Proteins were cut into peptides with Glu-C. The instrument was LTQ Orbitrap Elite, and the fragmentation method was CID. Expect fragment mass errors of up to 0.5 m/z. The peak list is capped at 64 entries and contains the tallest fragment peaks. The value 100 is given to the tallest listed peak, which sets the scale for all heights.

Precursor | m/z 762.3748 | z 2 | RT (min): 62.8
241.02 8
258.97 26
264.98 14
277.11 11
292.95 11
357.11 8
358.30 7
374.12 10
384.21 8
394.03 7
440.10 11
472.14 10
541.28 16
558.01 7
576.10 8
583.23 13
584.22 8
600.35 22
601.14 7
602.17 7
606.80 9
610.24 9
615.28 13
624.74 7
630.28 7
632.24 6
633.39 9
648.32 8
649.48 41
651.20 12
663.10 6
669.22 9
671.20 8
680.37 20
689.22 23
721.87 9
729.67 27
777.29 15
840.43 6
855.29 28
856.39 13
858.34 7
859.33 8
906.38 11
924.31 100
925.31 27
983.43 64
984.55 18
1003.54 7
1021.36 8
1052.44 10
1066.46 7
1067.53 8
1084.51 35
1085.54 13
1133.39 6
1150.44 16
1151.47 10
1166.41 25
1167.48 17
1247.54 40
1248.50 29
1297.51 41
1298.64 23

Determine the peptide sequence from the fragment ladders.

At charge 2+, a precursor m/z of 762.3748 gives a neutral mass of 1522.735 Da.

For the y series, read from the C-terminus and start from water plus a proton (19.018):
y2 277.11: +258.09 = a mass that would fit E + E
y3 440.10: +162.99 = Y
y4 541.28: +101.18 = T
y5 669.22: +127.94 = K/Q
y? 924.31: +255.09 = a gap (could be R + V, in either order)
y? 1052.44: +128.13 = K/Q
y? 1166.41: +113.97 = N
y? 1297.51: +131.10 = M
From the last y ion up to MH+: 226.23 = a gap (could be E + P, or L/I + L/I, in either order)

Here is the b series, read from the N-terminus and starting from a proton (1.007):
b? 472.14: +471.13 = unidentified residues
b? 600.35: +128.21 = K/Q
b? 855.29: +254.94 = a gap (could be R + V, in either order)
b? 983.43: +128.14 = K/Q
b? 1084.51: +101.08 = T
b? 1247.54: +163.03 = Y
What is left from the last b ion to MH+ less water: 258.19 = a mass that would fit E + E

Result: <gap 226.23>MN(K/Q)<gap 254.94>(K/Q)TY<gap 258.09>, incomplete where a mass is shown.

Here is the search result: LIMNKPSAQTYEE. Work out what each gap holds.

226.23: LI, 226.168 by calculation
254.94: PSA, 255.122 by calculation
258.09: EE, 258.085 by calculation
The peptide's calculated mass is 1522.734 Da.

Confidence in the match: 0.99
Fragment annotation:
258.97,y2-H2O+
277.11,y2+
440.10,y3+
472.14,b4+
541.28,y4+
583.23,b5-NH3+
600.35,b5+
649.48,y11++
651.20,y5-H2O+
669.22,y5+
855.29,b8+
856.39,b8+ M+1
924.31,y8+
925.31,y8+ M+1
983.43,b9+
984.55,b9+ M+1
1052.44,y9+
1066.46,b10-H2O+
1067.53,b10-NH3+
1084.51,b10+
1085.54,b10+ M+1
1166.41,y10+
1167.48,y10+ M+1
1247.54,b11+
1248.50,b11+ M+1
1297.51,y11+
1298.64,y11+ M+1